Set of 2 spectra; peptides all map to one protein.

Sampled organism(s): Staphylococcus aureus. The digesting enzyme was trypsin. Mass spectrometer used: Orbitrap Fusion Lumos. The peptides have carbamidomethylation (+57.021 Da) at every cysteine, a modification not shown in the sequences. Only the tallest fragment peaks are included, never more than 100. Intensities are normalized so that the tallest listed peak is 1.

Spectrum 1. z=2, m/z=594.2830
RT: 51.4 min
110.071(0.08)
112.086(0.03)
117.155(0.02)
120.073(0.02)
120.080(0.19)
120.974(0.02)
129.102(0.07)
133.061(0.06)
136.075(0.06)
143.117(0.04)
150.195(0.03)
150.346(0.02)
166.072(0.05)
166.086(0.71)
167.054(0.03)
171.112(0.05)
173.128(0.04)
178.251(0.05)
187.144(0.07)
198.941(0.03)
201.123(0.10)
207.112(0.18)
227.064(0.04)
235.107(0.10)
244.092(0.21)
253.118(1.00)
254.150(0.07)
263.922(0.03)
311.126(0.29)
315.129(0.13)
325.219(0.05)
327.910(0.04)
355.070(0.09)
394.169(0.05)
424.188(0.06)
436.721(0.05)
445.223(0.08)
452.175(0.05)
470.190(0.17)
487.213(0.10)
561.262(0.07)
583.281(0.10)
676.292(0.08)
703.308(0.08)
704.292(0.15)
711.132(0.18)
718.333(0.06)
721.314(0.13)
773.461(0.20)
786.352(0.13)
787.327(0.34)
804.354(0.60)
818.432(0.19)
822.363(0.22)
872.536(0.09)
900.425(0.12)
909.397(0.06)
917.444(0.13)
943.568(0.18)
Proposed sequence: QDKDYATISF (confidence 0.99)
Ion assignments: 253.118 is y2, 166.086 is y1, 804.354 is b7-H2O, 822.363 is b7, 244.092 is b2, 120.080 is immonium F, 470.190 is b4-NH3, 704.292 is b6-NH3, 721.314 is b6, 201.123 is internal-IS, 235.107 is y2-H2O, 487.213 is b4, 703.308 is b6-H2O, 136.075 is immonium Y, 227.064 is b2-NH3, 173.128 is internal-IS-CO

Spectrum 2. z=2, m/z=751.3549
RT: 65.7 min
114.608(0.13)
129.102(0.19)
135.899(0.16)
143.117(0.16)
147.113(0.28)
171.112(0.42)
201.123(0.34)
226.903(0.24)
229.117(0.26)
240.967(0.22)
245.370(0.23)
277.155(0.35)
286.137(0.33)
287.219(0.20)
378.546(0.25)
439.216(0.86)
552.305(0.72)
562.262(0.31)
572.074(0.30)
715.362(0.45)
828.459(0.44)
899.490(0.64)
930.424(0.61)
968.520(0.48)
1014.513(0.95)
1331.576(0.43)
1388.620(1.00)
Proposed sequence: IGDDSN[Deamidated]ALYLYEK (confidence 0.98)
Ion assignments: 1388.620 is y12, 1014.513 is y8, 439.216 is y3, 552.305 is y4, 899.490 is y7, 715.362 is y5, 828.459 is y6, 1331.576 is y11, 171.112 is b2, 277.155 is internal-LY, 286.137 is b3, 147.113 is y1, 129.102 is y1-H2O, 143.117 is a2

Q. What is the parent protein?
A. Bacterial non-heme ferritin (ftnA, Q99SZ3).

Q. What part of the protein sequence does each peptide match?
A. QDKDYATISF (110-119), IGDDSNALYLYEK (144-156).

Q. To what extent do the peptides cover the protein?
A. 23 of 166 residues; coverage 14%.